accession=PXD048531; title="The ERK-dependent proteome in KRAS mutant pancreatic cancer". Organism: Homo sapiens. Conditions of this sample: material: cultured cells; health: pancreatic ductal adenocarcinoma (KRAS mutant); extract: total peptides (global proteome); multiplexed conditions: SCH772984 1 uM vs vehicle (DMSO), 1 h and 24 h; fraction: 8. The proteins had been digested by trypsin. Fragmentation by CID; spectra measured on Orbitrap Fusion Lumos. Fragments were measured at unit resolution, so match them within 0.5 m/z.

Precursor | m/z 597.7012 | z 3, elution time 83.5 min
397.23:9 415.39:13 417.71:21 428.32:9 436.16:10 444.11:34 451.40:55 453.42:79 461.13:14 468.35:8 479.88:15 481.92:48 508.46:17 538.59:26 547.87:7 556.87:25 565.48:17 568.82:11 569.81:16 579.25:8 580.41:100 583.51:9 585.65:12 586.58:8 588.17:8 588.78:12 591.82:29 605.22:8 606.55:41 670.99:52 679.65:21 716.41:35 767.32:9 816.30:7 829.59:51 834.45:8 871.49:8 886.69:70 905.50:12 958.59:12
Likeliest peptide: (+304.21)-AALGVLGPEVEK(+304.21)
Match confidence: 0.99
Mods: a TMTpro tag on the N-terminus and a TMTpro tag on K12
Elemental formula: C69[13C]14H141N15[15N]4O23
Calculated mass: 1790.0799 Da
Share of listed intensity explained: 74%
Cleavages seen: 7 of 11
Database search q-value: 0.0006
Source protein: Mitogen-activated protein kinase kinase kinase 6 (MAP3K6, O95382)
Organism: Homo sapiens
Fragment matches:
397.23 9 ?
415.39 13 b6^2+
417.71 21 ?
428.32 9 ?
436.16 10 ?
444.11 34 b7^2+
451.40 55 y1
453.42 79 y5^2+
461.13 14 ?
468.35 8 ?
479.88 15 ?
481.92 48 y6^2+
508.46 17 ?
538.59 26 y7^2+
547.87 7 b9-H2O^2+
556.87 25 b9^2+
565.48 17 ?
568.82 11 ?
569.81 16 ?
579.25 8 ?
580.41 100 y2
583.51 9 ?
585.65 12 ?
586.58 8 ?
588.17 8 y8^2+
588.78 12 ?
591.82 29 parent-H2O^3+
605.22 8 ?
606.55 41 b10^2+
670.99 52 b11^2+
679.65 21 y3
716.41 35 b5
767.32 9 ?
816.30 7 ?
829.59 51 b6
834.45 8 ?
871.49 8 ?
886.69 70 b7
905.50 12 y5
958.59 12 ?